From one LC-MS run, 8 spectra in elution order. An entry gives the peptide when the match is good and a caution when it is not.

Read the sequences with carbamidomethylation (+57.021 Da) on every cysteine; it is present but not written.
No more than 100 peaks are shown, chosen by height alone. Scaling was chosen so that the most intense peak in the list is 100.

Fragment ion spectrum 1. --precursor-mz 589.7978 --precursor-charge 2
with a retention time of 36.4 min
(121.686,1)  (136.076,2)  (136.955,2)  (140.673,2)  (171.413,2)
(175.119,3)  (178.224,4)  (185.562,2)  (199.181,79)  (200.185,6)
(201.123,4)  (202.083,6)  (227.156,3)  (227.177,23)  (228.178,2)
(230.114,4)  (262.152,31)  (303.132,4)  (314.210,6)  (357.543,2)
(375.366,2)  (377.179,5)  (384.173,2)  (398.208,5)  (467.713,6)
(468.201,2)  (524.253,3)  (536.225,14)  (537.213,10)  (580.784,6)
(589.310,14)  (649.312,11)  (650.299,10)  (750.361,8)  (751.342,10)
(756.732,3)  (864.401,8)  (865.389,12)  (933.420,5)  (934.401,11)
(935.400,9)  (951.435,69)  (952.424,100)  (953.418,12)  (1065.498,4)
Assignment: LISNTICN(deam)SR
Chance of being right: 0.90
Could also be: LISN(deam)TICNSR (0.10)
Same sequence; the site is what is uncertain.
Precursor mass error: +4.2 ppm | Bonds covered: 9 of 9 | Precursor neutral mass: 1177.581 Da
Assignments for the leading candidate: 175.119 (y1); 199.181 (a2); 200.185 (a2 M+1); 201.123 (int IS); 202.083 (int SN); 227.177 (b2); 228.178 (b2 M+1); 262.152 (y2); 303.132 (int SNT); 314.210 (b3); 377.179 (y3); 467.713 (y8-H2O^2); 468.201 (y8-NH3^2); 524.253 (y9-H2O^2); 537.213 (y4); 580.784 (parent-H2O^2); 650.299 (y5); 751.342 (y6); 865.389 (y7); 934.401 (y8-H2O); 935.400 (y8-H2O M+1); 952.424 (y8); 1065.498 (y9)

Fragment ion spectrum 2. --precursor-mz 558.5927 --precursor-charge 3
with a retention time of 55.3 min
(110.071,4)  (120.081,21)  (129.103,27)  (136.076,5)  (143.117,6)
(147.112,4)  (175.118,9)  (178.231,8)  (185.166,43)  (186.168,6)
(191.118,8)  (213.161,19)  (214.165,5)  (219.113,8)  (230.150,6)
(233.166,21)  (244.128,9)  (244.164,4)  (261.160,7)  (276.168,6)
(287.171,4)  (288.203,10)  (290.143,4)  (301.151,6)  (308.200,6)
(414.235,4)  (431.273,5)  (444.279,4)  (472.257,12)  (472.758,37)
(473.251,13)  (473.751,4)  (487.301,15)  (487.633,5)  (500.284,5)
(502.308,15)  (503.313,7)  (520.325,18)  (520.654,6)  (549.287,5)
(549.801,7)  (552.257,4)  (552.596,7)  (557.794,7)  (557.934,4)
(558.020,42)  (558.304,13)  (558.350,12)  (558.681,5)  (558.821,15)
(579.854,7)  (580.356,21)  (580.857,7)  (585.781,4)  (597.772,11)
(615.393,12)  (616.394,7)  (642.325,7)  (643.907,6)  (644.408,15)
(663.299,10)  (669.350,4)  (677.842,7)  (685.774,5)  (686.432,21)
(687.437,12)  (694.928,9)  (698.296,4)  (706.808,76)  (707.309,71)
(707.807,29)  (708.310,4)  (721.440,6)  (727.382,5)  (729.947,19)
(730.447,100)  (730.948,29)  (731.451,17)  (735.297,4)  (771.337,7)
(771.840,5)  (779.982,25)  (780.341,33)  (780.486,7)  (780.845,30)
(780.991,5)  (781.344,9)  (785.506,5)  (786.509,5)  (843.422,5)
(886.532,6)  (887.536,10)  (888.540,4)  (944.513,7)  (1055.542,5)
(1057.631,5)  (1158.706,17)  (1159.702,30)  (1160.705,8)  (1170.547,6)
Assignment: IFSMGYRGPMNEDR isolated at M+1
Chance of being right: 0.70
Precursor neutral mass: 1672.756 Da (M+1 peak)
Assignments: 120.081 (F immonium); 136.076 (Y immonium); 175.118 (y1); 233.166 (a2); 261.160 (b2); 290.143 (y2); 552.257 (parent-H2O^3); 552.596 (parent-H2O^3 M+1); 597.772 (y10^2); 663.299 (y11^2); 698.296 (y12-NH3^2); 706.808 (y12^2); 707.309 (y12^2 M+1); 707.807 (y12^2 M+2); 708.310 (y12^2 M+3); 771.337 (y13-H2O^2); 771.840 (y13-H2O^2 M+1); 780.341 (y13^2); 780.845 (y13^2 M+1); 781.344 (y13^2 M+2)

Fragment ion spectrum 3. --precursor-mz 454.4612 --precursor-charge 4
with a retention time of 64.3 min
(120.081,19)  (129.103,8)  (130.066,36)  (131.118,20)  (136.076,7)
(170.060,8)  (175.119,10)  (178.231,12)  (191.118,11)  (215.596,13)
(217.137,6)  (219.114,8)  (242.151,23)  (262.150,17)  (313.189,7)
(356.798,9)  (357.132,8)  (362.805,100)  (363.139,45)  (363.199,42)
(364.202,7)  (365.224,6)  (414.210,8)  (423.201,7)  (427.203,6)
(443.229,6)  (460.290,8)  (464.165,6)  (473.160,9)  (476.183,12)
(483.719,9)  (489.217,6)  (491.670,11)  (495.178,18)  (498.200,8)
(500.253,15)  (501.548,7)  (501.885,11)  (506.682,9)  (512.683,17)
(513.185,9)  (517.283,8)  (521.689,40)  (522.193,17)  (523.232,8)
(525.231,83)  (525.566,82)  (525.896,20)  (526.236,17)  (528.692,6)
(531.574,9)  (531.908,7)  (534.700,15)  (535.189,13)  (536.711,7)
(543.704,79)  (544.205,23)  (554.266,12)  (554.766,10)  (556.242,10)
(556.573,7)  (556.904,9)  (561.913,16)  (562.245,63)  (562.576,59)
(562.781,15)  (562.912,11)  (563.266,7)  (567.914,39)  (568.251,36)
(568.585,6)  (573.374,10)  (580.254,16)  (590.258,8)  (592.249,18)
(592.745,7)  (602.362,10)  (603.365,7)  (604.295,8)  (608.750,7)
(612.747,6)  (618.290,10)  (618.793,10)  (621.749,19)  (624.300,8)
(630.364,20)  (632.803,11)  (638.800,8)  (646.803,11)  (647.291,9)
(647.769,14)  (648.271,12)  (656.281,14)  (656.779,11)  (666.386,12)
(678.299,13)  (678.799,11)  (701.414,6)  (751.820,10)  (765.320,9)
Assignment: LQAFLGVPGEGQGCTSR with a calcium ion in place of two protons (+37.947 Da) (unlocalised)
Chance of being right: 0.90
Precursor neutral mass: 1813.816 Da
Assignments: 120.081 (F immonium); 175.119 (y1); 242.151 (b2); 262.150 (y2); 313.189 (b3); 363.199 (y3); 364.202 (y3 M+1); 443.229 (b4-NH3); 495.178 (y9^2); 523.232 (y4); 534.700 (y10-H2O^2); 535.189 (y10-NH3^2); 543.704 (y10^2); 544.205 (y10^2 M+1); 562.245 (y5-H2O); 580.254 (y5); 612.747 (y12-H2O^2); 621.749 (y12^2); 630.364 (b6); 678.299 (y13^2); 678.799 (y13^2 M+1); 751.820 (y14^2)

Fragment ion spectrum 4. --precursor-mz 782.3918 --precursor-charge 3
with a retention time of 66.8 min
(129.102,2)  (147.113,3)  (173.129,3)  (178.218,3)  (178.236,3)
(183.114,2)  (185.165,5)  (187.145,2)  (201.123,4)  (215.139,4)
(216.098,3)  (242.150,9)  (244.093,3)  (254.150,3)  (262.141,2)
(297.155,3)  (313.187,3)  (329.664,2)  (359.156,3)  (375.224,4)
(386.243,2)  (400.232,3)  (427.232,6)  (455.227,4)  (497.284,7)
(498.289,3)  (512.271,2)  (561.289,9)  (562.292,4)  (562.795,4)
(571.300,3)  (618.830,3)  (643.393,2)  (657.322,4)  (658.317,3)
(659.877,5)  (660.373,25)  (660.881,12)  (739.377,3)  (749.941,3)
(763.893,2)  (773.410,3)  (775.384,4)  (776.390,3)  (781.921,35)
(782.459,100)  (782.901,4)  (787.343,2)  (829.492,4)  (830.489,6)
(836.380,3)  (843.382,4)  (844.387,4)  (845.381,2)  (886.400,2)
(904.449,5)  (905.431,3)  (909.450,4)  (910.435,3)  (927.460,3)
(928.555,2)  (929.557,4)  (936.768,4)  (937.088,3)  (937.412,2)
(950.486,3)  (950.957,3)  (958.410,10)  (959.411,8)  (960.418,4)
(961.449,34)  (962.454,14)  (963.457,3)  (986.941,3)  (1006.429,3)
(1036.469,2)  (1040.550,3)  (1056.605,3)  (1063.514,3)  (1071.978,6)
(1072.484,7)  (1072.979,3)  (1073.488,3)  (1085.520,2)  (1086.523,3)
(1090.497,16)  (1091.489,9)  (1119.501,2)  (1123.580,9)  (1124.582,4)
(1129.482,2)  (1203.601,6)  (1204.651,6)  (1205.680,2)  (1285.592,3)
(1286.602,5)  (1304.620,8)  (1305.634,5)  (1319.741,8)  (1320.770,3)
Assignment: IQANPSQSTLTLEGEDVGELDK isolated at M+1
Chance of being right: 0.99
Bonds covered: 13 of 21 | Precursor neutral mass: 2344.154 Da (M+1 peak)
Assignments: 129.102 (y1-H2O); 147.113 (y1); 242.150 (b2); 262.141 (y2); 313.187 (b3); 375.224 (y3); 427.232 (b4); 561.289 (y5); 562.292 (y5 M+1); 739.377 (b7); 775.384 (y7); 776.390 (y7 M+1); 909.450 (b9-H2O); 910.435 (b9-NH3); 927.460 (b9); 950.957 (y18-NH3^2); 961.449 (y9); 962.454 (y9 M+1); 963.457 (y9 M+2); 1040.550 (b10); 1090.497 (y10); 1123.580 (b11-H2O); 1124.582 (b11-H2O M+1); 1286.602 (y12-H2O); 1304.620 (y12); 1305.634 (y12 M+1)

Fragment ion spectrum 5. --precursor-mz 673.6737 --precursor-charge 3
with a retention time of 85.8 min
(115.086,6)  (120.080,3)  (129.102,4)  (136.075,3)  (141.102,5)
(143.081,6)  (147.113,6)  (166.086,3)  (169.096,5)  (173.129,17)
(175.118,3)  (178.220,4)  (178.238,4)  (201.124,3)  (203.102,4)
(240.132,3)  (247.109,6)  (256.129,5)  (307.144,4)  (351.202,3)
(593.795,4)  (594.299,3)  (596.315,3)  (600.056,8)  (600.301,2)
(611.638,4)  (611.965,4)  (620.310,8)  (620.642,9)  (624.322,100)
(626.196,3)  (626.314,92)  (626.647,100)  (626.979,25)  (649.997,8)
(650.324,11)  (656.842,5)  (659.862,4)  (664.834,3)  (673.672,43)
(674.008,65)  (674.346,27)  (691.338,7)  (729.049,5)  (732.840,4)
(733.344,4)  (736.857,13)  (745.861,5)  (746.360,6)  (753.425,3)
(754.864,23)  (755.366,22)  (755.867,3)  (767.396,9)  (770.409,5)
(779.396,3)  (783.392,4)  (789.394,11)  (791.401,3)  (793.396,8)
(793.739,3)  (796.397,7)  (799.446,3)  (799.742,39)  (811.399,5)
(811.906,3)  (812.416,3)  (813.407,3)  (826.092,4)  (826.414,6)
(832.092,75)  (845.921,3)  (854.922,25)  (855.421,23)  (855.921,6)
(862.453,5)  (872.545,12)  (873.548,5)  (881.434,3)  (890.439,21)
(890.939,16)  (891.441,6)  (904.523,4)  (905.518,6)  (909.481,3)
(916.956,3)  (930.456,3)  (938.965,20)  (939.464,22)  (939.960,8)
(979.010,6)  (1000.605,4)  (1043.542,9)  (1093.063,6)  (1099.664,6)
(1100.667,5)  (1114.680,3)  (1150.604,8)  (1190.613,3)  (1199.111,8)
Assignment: AAPASIPPFPVLEPVTSCK and a potassium ion in place of a proton (+37.956 Da), position not fixed by the fragments
Chance of being right: 0.90
Precursor neutral mass: 2017.999 Da
Assignments: 115.086 (a2); 120.080 (F immonium); 129.102 (y1-H2O); 143.081 (b2); 147.113 (y1); 240.132 (b3); 307.144 (y2); 626.314 (y17^3); 626.647 (y17^3 M+1); 626.979 (y17^3 M+2); 673.672 (parent^3); 674.008 (parent^3 M+1); 674.346 (parent^3 M+2); 691.338 (y6); 745.861 (y13-H2O^2); 746.360 (y13-H2O^2 M+1); 754.864 (y13^2); 755.366 (y13^2 M+1); 755.867 (y13^2 M+2); 811.399 (y14^2); 811.906 (y14^2 M+1); 845.921 (y15-H2O^2); 854.922 (y15^2); 855.421 (y15^2 M+1); 855.921 (y15^2 M+2); 881.434 (y16-H2O^2); 890.439 (y16^2); 890.939 (y16^2 M+1); 891.441 (y16^2 M+2); 930.456 (y17-NH3^2); 938.965 (y17^2); 939.464 (y17^2 M+1); 939.960 (y17^2 M+2)

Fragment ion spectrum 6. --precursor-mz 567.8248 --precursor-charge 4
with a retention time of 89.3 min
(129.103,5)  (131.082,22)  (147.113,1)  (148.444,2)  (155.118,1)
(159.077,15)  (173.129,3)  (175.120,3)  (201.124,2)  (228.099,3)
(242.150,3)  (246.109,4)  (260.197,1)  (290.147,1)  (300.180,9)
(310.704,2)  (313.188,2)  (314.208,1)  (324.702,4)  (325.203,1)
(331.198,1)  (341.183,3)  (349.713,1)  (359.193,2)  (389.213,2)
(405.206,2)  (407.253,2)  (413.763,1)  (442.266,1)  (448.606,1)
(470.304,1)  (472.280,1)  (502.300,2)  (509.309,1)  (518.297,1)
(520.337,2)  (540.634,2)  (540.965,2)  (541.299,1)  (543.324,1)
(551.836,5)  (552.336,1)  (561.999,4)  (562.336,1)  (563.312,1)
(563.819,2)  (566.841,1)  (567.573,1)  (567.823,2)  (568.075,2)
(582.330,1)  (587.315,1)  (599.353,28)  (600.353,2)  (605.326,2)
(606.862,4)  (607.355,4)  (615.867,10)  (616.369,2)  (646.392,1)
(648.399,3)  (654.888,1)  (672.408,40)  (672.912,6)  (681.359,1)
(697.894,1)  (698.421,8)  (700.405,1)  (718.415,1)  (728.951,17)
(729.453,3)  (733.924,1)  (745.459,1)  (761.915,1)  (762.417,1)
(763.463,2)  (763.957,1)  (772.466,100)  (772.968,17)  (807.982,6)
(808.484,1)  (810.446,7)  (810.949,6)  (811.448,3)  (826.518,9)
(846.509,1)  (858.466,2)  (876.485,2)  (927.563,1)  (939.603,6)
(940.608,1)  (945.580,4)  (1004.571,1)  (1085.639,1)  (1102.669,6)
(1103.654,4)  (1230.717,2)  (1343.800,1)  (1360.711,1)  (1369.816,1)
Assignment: IRHIQPGAFDVFDRLLELK isolated at M+1
Chance of being right: 0.75
Precursor neutral mass: 2267.270 Da (M+1 peak)
Assignments: 129.103 (y1-H2O); 147.113 (y1); 260.197 (y2); 324.702 (b5^2); 325.203 (b5^2 M+1); 407.253 (b3); 520.337 (b4); 540.634 (y14^3); 540.965 (y14^3 M+1); 541.299 (y14^3 M+2); 563.312 (parent-NH3^4); 567.573 (parent^4); 567.823 (parent^4 M+1); 568.075 (parent^4 M+2); 648.399 (b5); 697.894 (y11^2); 761.915 (y13^2); 762.417 (y13^2 M+1); 810.446 (y14^2); 810.949 (y14^2 M+1); 811.448 (y14^2 M+2)

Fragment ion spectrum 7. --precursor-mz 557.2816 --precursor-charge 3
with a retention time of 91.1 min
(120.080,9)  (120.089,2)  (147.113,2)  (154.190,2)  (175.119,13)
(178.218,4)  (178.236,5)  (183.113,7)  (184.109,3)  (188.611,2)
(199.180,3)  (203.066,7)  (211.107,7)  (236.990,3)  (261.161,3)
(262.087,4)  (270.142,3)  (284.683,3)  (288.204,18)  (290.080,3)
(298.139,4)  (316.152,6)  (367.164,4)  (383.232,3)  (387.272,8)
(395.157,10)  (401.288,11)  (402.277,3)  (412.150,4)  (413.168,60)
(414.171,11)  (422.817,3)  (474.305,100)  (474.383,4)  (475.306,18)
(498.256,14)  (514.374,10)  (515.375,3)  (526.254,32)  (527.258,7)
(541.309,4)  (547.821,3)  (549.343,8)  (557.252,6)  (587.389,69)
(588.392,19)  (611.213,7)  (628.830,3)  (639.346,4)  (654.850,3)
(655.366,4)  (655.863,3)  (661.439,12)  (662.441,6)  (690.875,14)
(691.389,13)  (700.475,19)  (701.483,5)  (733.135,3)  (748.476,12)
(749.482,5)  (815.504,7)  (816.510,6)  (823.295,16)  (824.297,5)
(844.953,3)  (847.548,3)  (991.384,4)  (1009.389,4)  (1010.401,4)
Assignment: CEAEVPDVSFLLLR plus a sodium ion in place of a proton (+21.982 Da), site not determined
Chance of being right: 0.90
Precursor neutral mass: 1668.823 Da
Assignments: 120.080 (F immonium); 175.119 (y1); 262.087 (a2); 288.204 (y2); 290.080 (b2); 401.288 (y3); 514.374 (y4); 515.375 (y4 M+1); 541.309 (y9^2); 655.366 (y11^2); 655.863 (y11^2 M+1); 661.439 (y5); 662.441 (y5 M+1); 690.875 (y12^2); 748.476 (y6); 749.482 (y6 M+1); 823.295 (b7); 824.297 (b7 M+1); 847.548 (y7); 991.384 (b9-H2O); 1009.389 (b9); 1010.401 (b9 M+1)

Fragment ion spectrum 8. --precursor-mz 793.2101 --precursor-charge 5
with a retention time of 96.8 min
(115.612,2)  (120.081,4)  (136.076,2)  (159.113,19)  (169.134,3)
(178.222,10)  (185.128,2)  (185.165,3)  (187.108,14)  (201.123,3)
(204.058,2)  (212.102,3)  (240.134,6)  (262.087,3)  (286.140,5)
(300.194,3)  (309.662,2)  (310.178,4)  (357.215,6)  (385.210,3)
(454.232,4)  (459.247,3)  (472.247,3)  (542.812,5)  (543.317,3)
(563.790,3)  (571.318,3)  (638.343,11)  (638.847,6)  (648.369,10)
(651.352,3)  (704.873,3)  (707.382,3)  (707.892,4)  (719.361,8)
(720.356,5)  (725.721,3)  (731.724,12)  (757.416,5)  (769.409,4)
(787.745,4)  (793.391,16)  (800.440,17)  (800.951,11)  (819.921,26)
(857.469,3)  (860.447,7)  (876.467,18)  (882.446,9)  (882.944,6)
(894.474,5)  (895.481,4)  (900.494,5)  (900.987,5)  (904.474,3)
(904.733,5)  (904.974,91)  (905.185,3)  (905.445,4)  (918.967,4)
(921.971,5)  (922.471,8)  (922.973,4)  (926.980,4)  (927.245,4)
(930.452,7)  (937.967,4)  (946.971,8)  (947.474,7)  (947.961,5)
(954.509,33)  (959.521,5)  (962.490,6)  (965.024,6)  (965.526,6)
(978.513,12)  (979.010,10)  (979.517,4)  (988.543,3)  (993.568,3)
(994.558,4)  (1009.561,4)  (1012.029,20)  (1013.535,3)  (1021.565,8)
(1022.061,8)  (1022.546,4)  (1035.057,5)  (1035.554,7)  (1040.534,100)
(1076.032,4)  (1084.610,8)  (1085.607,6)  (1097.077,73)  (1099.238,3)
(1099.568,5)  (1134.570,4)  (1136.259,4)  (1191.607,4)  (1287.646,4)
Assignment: GSLAQVLCELKPHFDFLIESCQIGMVKPDPQIYK isolated at M+1
Chance of being right: 0.90
Bonds covered: 9 of 33 | Precursor neutral mass: 3961.014 Da (M+1 peak)
Assignments: 120.081 (F immonium); 136.076 (Y immonium); 240.134 (b3-H2O); 310.178 (y2); 638.343 (y11^2); 638.847 (y11^2 M+1); 648.369 (y5); 860.447 (y7); 882.446 (y15^2); 882.944 (y15^2 M+1); 921.971 (b16^2); 922.471 (b16^2 M+1); 922.973 (b16^2 M+2); 937.967 (y16-H2O^2); 946.971 (y16^2); 947.474 (y16^2 M+1); 978.513 (b17^2); 979.010 (b17^2 M+1); 979.517 (b17^2 M+2); 988.543 (y8); 1035.057 (b18^2); 1035.554 (b18^2 M+1); 1134.570 (b20-NH3^2)

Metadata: Enzymatic digestion was performed using trypsin. Spectra were acquired by HCD fragmentation; the instrument was Orbitrap Fusion Lumos.